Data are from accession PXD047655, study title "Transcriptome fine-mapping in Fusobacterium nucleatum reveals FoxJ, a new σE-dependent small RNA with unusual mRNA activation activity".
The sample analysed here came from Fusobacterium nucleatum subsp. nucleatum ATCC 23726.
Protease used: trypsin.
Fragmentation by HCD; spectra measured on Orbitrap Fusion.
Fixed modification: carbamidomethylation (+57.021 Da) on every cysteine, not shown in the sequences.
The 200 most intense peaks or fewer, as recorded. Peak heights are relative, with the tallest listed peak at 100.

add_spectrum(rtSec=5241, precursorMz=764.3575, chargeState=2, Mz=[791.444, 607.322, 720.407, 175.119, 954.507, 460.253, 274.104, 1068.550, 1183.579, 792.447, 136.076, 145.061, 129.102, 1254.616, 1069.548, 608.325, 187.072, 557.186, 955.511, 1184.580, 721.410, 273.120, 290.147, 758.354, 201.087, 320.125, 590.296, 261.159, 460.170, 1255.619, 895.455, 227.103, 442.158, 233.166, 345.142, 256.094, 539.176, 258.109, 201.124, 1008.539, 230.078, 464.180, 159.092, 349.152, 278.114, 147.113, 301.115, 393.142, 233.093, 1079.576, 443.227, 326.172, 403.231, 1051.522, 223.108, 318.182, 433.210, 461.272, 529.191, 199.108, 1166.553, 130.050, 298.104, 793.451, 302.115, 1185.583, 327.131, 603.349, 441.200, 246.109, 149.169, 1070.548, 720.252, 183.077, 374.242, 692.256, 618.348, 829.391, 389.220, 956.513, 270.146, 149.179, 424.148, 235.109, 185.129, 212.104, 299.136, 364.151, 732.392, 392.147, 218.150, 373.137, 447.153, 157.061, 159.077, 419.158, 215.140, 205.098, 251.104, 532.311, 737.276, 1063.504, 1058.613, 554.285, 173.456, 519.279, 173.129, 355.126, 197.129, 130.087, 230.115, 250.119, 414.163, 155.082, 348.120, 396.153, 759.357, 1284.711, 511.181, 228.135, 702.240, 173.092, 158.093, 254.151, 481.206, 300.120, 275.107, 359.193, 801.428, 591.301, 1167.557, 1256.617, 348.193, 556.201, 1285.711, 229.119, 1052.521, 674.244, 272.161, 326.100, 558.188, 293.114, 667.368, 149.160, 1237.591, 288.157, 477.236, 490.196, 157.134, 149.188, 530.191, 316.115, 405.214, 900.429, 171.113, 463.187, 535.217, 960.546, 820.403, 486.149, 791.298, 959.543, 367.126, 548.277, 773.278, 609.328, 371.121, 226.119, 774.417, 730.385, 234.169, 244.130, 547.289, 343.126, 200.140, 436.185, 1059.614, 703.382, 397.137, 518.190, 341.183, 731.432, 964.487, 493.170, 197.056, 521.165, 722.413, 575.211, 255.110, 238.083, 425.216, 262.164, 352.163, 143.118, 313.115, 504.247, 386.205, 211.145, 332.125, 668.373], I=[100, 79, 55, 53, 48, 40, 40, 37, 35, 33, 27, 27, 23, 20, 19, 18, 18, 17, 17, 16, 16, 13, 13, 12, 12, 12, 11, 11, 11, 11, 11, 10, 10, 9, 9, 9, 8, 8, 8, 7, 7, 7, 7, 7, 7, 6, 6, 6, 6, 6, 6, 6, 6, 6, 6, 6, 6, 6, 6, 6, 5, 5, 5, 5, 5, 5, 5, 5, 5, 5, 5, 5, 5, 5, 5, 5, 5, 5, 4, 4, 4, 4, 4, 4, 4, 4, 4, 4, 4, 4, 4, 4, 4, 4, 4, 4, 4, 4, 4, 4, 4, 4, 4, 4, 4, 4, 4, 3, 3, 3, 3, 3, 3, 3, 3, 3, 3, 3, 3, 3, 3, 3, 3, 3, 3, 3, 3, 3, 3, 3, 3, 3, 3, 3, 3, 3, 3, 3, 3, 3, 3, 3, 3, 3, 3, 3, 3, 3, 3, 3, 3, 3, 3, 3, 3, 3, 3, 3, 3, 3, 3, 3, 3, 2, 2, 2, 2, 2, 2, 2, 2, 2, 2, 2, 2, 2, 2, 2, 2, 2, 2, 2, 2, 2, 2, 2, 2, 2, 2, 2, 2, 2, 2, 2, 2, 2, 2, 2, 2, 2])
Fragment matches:
136.076 imm Y
143.118 int(GI-CO)
145.061 b2
157.134 int(AI-CO)
158.093 y1-NH3
159.077 int(GE-CO)
171.113 int(GI)
173.092 int(EA-CO)
175.119 y1
183.077 int(EA-H2O)
185.129 int(AI)
187.072 int(GE)
201.087 int(EA)
201.124 int(ID-CO)
205.098 int(FG)
229.119 int(ID)
230.078 int(DN)
233.166 int(IF-CO)
234.169 int(IF-CO) isotope
235.109 int(YA)
246.109 a3
250.119 int(NY-CO)
256.094 b3-H2O
258.109 int(GEA)
261.159 int(IF)
262.164 int(IF) isotope
273.120 y2-NH3
274.104 b3
275.107 b3 isotope
278.114 int(NY)
290.147 y2
298.104 int(EAD-H2O)
301.115 int(ADN)
316.115 int(EAD)
318.182 int(IFG)
327.131 b4-H2O
345.142 b4
348.193 int(YAI)
349.152 int(NYA)
373.137 int(GEAD)
386.205 y3-NH3
389.220 int(AIFG)
393.142 int(DNY)
403.231 y3
433.210 int(FGID)
442.158 b5-H2O
443.227 y4-NH3
460.170 b5
460.253 y4
464.180 int(ADNY)
556.201 b6-H2O
557.186 b6-NH3
558.188 b6-NH3 isotope
590.296 y5-NH3
591.301 y5-NH3 isotope
607.322 y5
608.325 y5 isotope
609.328 y5 2nd isotope
703.382 y6-NH3
720.252 b7-NH3
720.407 y6
721.410 y6 isotope
722.413 y6 2nd isotope
737.276 b7
774.417 y7-NH3
791.444 y7
792.447 y7 isotope
793.451 y7 2nd isotope
954.507 y8
955.511 y8 isotope
956.513 y8 2nd isotope
1051.522 y9-NH3
1052.521 y9-NH3 isotope
1068.550 y9
1069.548 y9 isotope
1070.548 y9 2nd isotope
1166.553 y10-NH3
1167.557 y10-NH3 isotope
1183.579 y10
1184.580 y10 isotope
1185.583 y10 2nd isotope
1237.591 y11-NH3
1254.616 y11
1255.619 y11 isotope
1256.617 y11 2nd isotope
Best candidate: SGEADNYAIFGIDR
Estimated confidence: 0.99
Formula: C66H98N18O24 | Precursor error: +0.2 ppm | Intensity explained: 70% | Bonds covered: 12 of 13 | From protein: PH domain-containing protein (HMPREF0397_0053, D5RA18) | Position in protein: 146-159
Probably co-isolated: KLPEVDLIVTAEAK (2+), giving y1 147.113, y2 218.150, y5 519.279, y6 618.348, y7 731.432, y9 959.543, y10 1058.613, y12 1284.711